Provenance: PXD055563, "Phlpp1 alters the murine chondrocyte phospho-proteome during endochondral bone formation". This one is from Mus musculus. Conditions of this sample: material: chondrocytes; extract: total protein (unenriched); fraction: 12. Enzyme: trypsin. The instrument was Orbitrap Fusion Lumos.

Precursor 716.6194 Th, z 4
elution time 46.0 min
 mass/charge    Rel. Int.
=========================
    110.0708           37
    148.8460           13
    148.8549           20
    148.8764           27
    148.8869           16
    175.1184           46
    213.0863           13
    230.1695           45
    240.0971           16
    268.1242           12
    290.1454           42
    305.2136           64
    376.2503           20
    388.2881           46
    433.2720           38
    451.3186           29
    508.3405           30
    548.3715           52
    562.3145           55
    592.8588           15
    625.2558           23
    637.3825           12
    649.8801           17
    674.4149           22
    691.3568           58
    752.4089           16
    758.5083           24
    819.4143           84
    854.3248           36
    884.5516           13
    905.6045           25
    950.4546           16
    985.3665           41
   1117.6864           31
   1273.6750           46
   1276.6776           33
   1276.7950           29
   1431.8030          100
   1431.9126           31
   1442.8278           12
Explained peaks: 305.21 (whole tag), 433.27 (b1), 451.32 (y1), 508.34 (y2), 562.31 (b2), 592.86 (y5 2+), 637.38 (y3), 649.88 (y6 2+), 691.36 (b3), 752.41 (y4), 819.41 (b4), 950.45 (b5)
Best hit: (+304.21)-QEEQMETEQQNK(+304.21)DEGK(+304.21)
Confidence: very strong, 99%
Modified residues: a TMTpro tag on the N-terminus, a TMTpro tag on K12 and a TMTpro tag on K16
Formula: C100[13C]21H198N26[15N]6O44S
Precursor mass error: -0.1 ppm
Intensity explained: 33%
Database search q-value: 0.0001
Observed mass: 2862.448 Da
Residues the ladder does not order: E6-Q10